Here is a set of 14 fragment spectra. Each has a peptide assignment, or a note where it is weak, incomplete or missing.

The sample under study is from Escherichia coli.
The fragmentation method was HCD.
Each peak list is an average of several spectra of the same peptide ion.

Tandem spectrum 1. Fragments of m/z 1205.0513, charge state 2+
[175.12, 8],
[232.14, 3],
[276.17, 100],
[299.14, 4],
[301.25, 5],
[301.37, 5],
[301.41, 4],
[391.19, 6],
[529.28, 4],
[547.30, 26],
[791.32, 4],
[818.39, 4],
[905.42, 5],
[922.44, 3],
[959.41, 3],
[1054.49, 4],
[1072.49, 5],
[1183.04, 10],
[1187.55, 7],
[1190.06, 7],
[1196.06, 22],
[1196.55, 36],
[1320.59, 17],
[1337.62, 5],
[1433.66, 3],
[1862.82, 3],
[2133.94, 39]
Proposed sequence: YYTATSSGQLPSGSSPYDRDTR (strong)
Molecular formula: C102H153N29O39 | Matched intensity: 87% | Taxon: Escherichia coli
Peak assignments: [(276.17, "y2"), (2133.94, "b20"), (1196.55, "p-NH3^2+"), (547.30, "y4"), (1196.06, "p-H2O^2+"), (1320.59, "y12-NH3"), (175.12, "y1"), (391.19, "y3"), (1072.49, "b10"), (905.42, "y17^2+"), (1337.62, "y12"), (299.14, "a2"), (529.28, "y4-H2O"), (1054.49, "b10-H2O"), (818.39, "y15^2+"), (1862.82, "b18"), (959.41, "b9"), (1433.66, "y13-NH3"), (922.44, "y7")]

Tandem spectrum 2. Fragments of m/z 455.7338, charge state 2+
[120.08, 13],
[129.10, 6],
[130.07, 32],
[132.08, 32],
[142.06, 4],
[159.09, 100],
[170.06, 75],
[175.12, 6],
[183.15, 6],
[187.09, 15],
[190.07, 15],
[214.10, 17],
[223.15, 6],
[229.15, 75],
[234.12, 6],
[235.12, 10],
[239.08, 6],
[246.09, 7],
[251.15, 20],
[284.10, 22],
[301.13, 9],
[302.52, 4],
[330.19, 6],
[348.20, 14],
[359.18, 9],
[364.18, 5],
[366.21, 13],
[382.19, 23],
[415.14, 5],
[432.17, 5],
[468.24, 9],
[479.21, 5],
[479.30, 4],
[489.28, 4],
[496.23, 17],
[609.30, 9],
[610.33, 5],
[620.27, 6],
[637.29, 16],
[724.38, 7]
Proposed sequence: WNMLHPL (very strong)
Molecular formula: C43H63N11O9S | Matched intensity: 47% | Taxon: Escherichia coli
Peak assignments: [(159.09, "imm W"), (229.15, "y2"), (382.19, "int. MLH"), (284.10, "b2-NH3"), (496.23, "int. NMLH"), (348.20, "y3-H2O"), (366.21, "y3"), (359.18, "int. NML"), (301.13, "b2"), (724.38, "y6"), (415.14, "b3-NH3"), (432.17, "b3"), (479.30, "y4")]

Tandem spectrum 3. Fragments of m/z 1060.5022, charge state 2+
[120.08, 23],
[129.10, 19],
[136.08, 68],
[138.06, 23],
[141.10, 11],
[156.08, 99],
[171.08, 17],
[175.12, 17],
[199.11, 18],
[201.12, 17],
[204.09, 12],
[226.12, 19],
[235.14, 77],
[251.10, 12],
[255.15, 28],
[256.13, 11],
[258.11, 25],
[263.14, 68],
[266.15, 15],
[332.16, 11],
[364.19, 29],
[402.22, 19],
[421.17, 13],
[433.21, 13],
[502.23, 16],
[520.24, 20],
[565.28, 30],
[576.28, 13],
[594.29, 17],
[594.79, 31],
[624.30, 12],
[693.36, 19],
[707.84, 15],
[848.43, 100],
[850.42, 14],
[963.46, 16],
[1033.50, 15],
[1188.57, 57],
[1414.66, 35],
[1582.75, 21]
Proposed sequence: YVTSSPAPEPQDPSVYFVH (very strong)
Molecular formula: C98H138N22O31 | Matched intensity: 78%
Peak assignments: [(848.43, "y7"), (156.08, "y1"), (235.14, "a2"), (136.08, "imm Y"), (263.14, "b2"), (1188.57, "y10"), (1414.66, "y12"), (594.79, "y10^2+"), (565.28, "y4"), (364.19, "b3"), (255.15, "y2"), (120.08, "imm F"), (1582.75, "y14"), (520.24, "b5-H2O"), (693.36, "int. PSVYFV"), (402.22, "y3"), (226.12, "int. PQ"), (594.29, "int. PSVYF"), (201.12, "int. VT"), (963.46, "y8"), (707.84, "y12^2+"), (266.15, "int. PAP"), (433.21, "b4-H2O"), (624.30, "int. PQDPSV"), (256.13, "int. SPA")]

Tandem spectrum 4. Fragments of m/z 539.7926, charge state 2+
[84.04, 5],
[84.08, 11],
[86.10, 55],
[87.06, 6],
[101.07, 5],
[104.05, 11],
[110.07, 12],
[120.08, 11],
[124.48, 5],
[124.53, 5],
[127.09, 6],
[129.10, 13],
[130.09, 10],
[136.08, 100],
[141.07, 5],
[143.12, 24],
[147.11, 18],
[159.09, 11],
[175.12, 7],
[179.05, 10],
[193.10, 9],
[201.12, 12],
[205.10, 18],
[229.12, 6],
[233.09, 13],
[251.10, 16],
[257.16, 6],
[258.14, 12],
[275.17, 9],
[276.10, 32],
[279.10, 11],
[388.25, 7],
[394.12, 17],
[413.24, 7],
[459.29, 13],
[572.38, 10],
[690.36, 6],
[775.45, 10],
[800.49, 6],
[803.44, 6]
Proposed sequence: YDDLIAIQK (very strong)
Molecular formula: C49H79N11O16 | Matched intensity: 63% | Taxon: Escherichia coli
Peak assignments: [(136.08, "imm Y"), (86.10, "imm L/I"), (147.11, "y1"), (394.12, "b3"), (251.10, "a2"), (459.29, "y4"), (129.10, "y1-H2O"), (258.14, "y2-NH3"), (201.12, "int. DL-CO"), (84.08, "imm K-NH3"), (279.10, "b2"), (130.09, "y1-NH3"), (572.38, "y5"), (275.17, "y2"), (413.24, "int. DLIA"), (388.25, "y3"), (800.49, "y7"), (229.12, "int. DL"), (257.16, "y2-H2O"), (101.07, "imm Q"), (84.04, "imm Q-NH3")]

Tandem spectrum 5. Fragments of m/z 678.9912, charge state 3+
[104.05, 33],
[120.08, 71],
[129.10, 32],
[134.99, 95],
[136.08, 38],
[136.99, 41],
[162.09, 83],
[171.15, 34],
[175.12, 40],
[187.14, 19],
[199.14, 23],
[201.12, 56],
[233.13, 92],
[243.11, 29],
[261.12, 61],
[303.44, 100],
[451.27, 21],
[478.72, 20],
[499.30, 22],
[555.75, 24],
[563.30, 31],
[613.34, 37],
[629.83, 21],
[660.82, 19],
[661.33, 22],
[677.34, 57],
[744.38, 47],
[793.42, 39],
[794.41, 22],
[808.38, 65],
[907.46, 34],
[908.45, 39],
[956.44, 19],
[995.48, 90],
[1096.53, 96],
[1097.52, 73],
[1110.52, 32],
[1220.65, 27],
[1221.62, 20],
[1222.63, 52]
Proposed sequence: VVGDHMGM[+15.9949]LATVMNGLAM[+15.9949]R (weak); else VVGDHM[+15.9949]GMLATVMNGLAM[+15.9949]R (weak)
Taxon: Escherichia coli
Peak assignments under the best match: [(808.38, "y7"), (677.34, "y6"), (744.38, "y7-CH4SO"), (175.12, "y1"), (908.45, "y8 isotope"), (613.34, "y6-CH4SO"), (171.15, "a2"), (907.46, "y8"), (104.05, "imm M"), (1110.52, "b11-H2O"), (563.30, "y5"), (555.75, "b11-H2O^2+"), (199.14, "b2"), (499.30, "y5-CH4SO"), (661.33, "y12-H2O^2+"), (478.72, "b9^2+"), (956.44, "b9")]

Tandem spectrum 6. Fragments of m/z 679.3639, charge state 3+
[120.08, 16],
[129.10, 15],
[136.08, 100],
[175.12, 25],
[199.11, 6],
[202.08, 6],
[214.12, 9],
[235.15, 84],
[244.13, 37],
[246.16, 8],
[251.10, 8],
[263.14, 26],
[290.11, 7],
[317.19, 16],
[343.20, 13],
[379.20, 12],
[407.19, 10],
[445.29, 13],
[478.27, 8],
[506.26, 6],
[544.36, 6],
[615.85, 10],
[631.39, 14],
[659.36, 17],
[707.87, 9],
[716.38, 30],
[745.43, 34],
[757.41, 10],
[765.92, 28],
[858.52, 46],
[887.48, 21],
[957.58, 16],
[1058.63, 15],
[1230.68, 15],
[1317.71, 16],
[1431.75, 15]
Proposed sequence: VYSGVVNSGDTVLNSVKAAR (very strong)
Molecular formula: C87H146N26O30 | Matched intensity: 94% | Taxon: Escherichia coli
Peak assignments: [(136.08, "imm Y"), (235.15, "a2"), (858.52, "y8"), (244.13, "int. SGV"), (745.43, "y7"), (716.38, "y14^2+"), (765.92, "y15^2+"), (263.14, "b2"), (175.12, "y1"), (887.48, "y18^2+"), (659.36, "y13^2+"), (957.58, "y9"), (317.19, "y3"), (1317.71, "y13"), (1230.68, "y12"), (1431.75, "y14"), (1058.63, "y10"), (631.39, "y6"), (343.20, "int. SGVV"), (445.29, "y4"), (379.20, "a4"), (407.19, "b4"), (615.85, "y12^2+"), (757.41, "y15-NH3^2+"), (214.12, "int. VN"), (707.87, "y14-NH3^2+"), (478.27, "a5"), (251.10, "int. YS"), (246.16, "y2"), (506.26, "b5"), (202.08, "int. NS"), (544.36, "y5")]

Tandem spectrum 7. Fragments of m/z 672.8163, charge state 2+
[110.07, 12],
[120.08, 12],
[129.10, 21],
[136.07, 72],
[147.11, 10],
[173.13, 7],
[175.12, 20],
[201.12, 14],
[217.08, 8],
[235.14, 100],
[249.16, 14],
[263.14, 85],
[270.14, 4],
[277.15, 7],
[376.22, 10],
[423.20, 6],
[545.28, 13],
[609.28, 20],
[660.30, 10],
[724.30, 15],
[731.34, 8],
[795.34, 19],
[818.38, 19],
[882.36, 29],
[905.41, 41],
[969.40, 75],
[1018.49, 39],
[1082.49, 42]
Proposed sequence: VYLSSADWM[+15.9949]TR (strong)
Molecular formula: C59H89N15O19S | Matched intensity: 87% | Taxon: Escherichia coli
Peak assignments: [(235.14, "a2"), (263.14, "b2"), (969.40, "y8"), (136.07, "imm Y"), (1082.49, "y9"), (905.41, "y8-CH4SO"), (1018.49, "y9-CH4SO"), (175.12, "y1"), (609.28, "y4"), (795.34, "y6"), (818.38, "y7-CH4SO"), (724.30, "y5"), (249.16, "int. YL-CO"), (201.12, "int. LS"), (545.28, "y4-CH4SO"), (660.30, "y5-CH4SO"), (376.22, "b3"), (731.34, "y6-CH4SO"), (173.13, "int. LS-CO"), (277.15, "int. YL"), (423.20, "y3")]

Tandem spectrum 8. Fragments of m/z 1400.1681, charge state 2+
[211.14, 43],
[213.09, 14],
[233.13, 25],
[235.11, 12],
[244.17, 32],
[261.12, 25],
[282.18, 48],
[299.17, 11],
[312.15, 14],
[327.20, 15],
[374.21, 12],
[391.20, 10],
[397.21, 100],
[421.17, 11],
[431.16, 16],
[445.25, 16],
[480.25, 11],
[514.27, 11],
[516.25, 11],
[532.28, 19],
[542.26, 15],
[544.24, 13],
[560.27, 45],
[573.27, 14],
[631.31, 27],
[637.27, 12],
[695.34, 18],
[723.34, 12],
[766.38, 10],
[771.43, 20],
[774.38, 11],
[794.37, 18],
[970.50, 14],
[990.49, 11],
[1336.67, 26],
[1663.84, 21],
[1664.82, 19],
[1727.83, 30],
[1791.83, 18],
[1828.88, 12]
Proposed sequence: YPLADYALTPDM[+15.9949]AIVDANLVMDM[+15.9949]PK (strong)
Molecular formula: C124H195N27O40S3 | Matched intensity: 74% | Taxon: Escherichia coli
Peak assignments: [(397.21, "int. PLAD"), (282.18, "int. PLA"), (560.27, "b5"), (244.17, "y2"), (1727.83, "y16-CH4SO"), (631.31, "int. PLADYA"), (261.12, "b2"), (233.13, "a2"), (532.28, "a5"), (1791.83, "y16"), (695.34, "a6"), (794.37, "b7"), (445.25, "b4"), (431.16, "int. PDM[+15.9949]A"), (327.20, "y3-CH4SO"), (542.26, "b5-H2O"), (573.27, "y5-CH4SO"), (970.50, "y9-CH4SO"), (544.24, "int. PDM[+15.9949]AI"), (637.27, "y5"), (1828.88, "y17-CH4SO"), (723.34, "b6"), (374.21, "b3"), (421.17, "int. ADYA"), (990.49, "b9-H2O"), (299.17, "int. ANL"), (766.38, "a7"), (391.20, "y3")]

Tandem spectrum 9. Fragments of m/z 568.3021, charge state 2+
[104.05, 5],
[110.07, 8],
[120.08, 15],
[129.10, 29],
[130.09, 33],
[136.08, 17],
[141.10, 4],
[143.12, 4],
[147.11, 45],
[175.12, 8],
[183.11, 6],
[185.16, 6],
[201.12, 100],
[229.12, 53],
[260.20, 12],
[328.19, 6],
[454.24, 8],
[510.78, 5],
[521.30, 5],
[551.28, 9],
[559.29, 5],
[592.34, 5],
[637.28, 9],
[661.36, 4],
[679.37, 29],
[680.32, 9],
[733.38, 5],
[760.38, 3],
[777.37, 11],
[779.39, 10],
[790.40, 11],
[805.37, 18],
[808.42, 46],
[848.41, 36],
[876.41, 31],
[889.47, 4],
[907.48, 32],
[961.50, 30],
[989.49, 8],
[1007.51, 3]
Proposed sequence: DLVESAPAALK with a sodium ion in place of a proton (+21.982 Da); the site is not settled (very strong)
Taxon: Escherichia coli
Peak assignments: [(201.12, "a2"), (229.12, "b2"), (808.42, "y8"), (147.11, "y1"), (848.41, "a9"), (130.09, "y1-NH3"), (907.48, "y9"), (876.41, "b9"), (961.50, "a10"), (129.10, "y1-H2O"), (805.37, "b8"), (260.20, "y2"), (777.37, "a8"), (790.40, "y8-H2O"), (637.28, "b6"), (454.24, "y9^2+"), (989.49, "b10"), (328.19, "b3"), (510.78, "y10^2+"), (889.47, "y9-H2O")]

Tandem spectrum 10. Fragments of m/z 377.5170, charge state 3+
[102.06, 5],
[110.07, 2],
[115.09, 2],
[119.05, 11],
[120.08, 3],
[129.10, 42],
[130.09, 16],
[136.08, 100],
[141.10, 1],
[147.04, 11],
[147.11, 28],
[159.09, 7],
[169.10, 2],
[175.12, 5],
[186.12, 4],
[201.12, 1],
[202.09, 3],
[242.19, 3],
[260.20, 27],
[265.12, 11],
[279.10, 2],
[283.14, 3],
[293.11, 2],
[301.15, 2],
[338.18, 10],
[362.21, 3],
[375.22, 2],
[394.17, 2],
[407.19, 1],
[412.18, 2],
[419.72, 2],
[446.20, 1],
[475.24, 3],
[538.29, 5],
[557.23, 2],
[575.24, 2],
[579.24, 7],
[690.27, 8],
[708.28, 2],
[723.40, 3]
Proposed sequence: YEN[+0.9840]GKYDIK (very strong)
Molecular formula: C51H75N11O18 | Matched intensity: 76% | Taxon: Escherichia coli
Peak assignments: [(136.08, "imm Y"), (129.10, "y1-H2O"), (147.11, "y1"), (260.20, "y2"), (130.09, "y1-NH3"), (265.12, "a2"), (538.29, "y4"), (102.06, "imm E"), (186.12, "int. GK"), (362.21, "y6^2+"), (475.24, "y8-H2O^2+"), (242.19, "y2-H2O"), (723.40, "y6"), (293.11, "b2"), (419.72, "y7^2+"), (375.22, "y3"), (575.24, "b5-H2O"), (279.10, "int. YD"), (301.15, "int. N[+0.9840]GK"), (407.19, "int. KYD")]

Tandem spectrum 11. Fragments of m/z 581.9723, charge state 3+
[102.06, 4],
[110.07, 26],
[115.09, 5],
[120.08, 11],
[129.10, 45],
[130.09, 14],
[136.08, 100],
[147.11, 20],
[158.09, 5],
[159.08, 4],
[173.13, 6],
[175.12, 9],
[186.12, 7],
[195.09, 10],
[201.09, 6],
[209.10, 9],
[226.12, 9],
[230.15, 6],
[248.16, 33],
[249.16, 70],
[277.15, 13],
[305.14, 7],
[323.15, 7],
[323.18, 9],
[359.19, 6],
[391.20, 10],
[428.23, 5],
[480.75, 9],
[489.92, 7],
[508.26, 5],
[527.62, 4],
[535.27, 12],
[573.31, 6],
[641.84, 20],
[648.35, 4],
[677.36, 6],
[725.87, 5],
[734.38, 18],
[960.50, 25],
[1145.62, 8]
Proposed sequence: YINAHGKPQSISAETK (very strong)
Molecular formula: C76H122N22O25 | Matched intensity: 91% | Taxon: Escherichia coli
Peak assignments: [(136.08, "imm Y"), (249.16, "a2"), (129.10, "y1-H2O"), (248.16, "y2"), (110.07, "imm H"), (960.50, "y9"), (147.11, "y1"), (641.84, "y12^2+"), (734.38, "y14^2+"), (130.09, "y1-NH3"), (277.15, "b2"), (535.27, "y5"), (391.20, "b3"), (195.09, "int. HG"), (480.75, "y9^2+"), (226.12, "int. PQ"), (209.10, "int. AH"), (323.18, "int. HGK"), (1145.62, "y11"), (186.12, "int. GK"), (323.15, "int. NAH"), (489.92, "y14^3+"), (230.15, "y2-H2O"), (677.36, "y13^2+"), (359.19, "y3-H2O"), (201.09, "int. AE"), (573.31, "y11^2+"), (725.87, "y14-NH3^2+"), (527.62, "y15^3+"), (159.08, "int. SA"), (648.35, "y6"), (102.06, "imm E")]

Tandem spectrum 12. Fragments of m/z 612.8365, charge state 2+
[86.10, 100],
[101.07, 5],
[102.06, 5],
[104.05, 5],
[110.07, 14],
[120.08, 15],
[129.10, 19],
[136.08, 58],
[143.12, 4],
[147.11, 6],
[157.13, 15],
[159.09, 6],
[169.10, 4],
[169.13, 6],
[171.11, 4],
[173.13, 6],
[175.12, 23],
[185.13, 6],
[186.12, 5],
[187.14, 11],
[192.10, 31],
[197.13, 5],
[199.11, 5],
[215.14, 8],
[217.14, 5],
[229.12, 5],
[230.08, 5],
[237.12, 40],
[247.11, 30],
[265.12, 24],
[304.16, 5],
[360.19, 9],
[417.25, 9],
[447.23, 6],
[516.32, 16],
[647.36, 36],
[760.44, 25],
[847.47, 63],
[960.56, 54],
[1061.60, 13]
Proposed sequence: YTLSLMVLER (very strong)
Molecular formula: C55H93N13O16S | Matched intensity: 77% | Taxon: Escherichia coli
Peak assignments: [(86.10, "imm L/I"), (847.47, "y7"), (136.08, "imm Y"), (960.56, "y8"), (237.12, "a2"), (647.36, "y5"), (247.11, "b2-H2O"), (760.44, "y6"), (265.12, "b2"), (175.12, "y1"), (516.32, "y4"), (1061.60, "y9"), (187.14, "int. TL-CO"), (417.25, "y3"), (360.19, "b3-H2O"), (215.14, "int. TL"), (447.23, "b4-H2O"), (102.06, "imm E"), (104.05, "imm M"), (304.16, "y2"), (197.13, "int. TL-H2O")]

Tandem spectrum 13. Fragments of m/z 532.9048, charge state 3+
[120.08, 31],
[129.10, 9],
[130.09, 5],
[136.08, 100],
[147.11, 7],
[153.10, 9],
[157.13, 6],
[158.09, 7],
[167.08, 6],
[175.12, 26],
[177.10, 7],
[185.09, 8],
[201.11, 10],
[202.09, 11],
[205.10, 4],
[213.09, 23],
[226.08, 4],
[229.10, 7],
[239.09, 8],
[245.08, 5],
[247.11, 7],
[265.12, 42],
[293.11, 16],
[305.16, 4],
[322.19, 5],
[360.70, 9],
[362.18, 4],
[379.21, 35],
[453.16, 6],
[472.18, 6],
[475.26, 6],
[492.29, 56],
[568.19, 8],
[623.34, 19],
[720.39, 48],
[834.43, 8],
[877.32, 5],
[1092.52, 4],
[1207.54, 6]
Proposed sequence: YEPDEENPMLGFR (very strong)
Molecular formula: C70H101N17O24S | Matched intensity: 83% | Taxon: Escherichia coli
Peak assignments: [(136.08, "imm Y"), (492.29, "y4"), (720.39, "y6"), (265.12, "a2"), (379.21, "y3"), (120.08, "imm F"), (175.12, "y1"), (213.09, "int. PD"), (623.34, "y5"), (293.11, "b2"), (201.11, "int. PM-CO"), (360.70, "y6^2+"), (185.09, "int. PD-CO"), (834.43, "y7"), (177.10, "int. GF-CO"), (229.10, "int. PM"), (158.09, "y1-NH3"), (1207.54, "y10"), (475.26, "y4-NH3"), (877.32, "b7"), (322.19, "y2"), (245.08, "int. DE"), (1092.52, "y9"), (305.16, "y2-NH3"), (205.10, "int. GF")]

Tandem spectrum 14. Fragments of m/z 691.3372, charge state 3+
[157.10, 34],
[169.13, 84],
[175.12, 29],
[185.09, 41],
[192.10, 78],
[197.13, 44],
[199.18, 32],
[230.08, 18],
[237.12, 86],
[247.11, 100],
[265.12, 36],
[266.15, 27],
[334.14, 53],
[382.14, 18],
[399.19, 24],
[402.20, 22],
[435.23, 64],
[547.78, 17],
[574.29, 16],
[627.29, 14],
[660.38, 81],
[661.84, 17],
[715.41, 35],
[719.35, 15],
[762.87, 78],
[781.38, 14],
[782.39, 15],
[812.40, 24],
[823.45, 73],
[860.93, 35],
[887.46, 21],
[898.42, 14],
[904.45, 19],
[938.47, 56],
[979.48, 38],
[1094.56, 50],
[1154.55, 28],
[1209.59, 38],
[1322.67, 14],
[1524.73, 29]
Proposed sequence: YTSPVSDLDGVDYPKPYR (very strong)
Molecular formula: C94H138N22O31 | Matched intensity: 76% | Taxon: Escherichia coli
Peak assignments: [(247.11, "b2-H2O"), (237.12, "a2"), (169.13, "int. PV-CO"), (660.38, "y5"), (762.87, "y13^2+"), (823.45, "y6"), (435.23, "y3"), (938.47, "y7"), (334.14, "b3-H2O"), (1094.56, "y9"), (197.13, "int. PV"), (185.09, "int. SP"), (1209.59, "y10"), (265.12, "b2"), (860.93, "y15^2+"), (157.10, "int. GV"), (175.12, "y1"), (1524.73, "y13"), (812.40, "y14^2+"), (399.19, "int. PVSD"), (904.45, "y16^2+"), (661.84, "y11^2+"), (547.78, "y9^2+"), (574.29, "y15^3+"), (719.35, "y12^2+"), (1322.67, "y11"), (627.29, "int. PVSDLD")]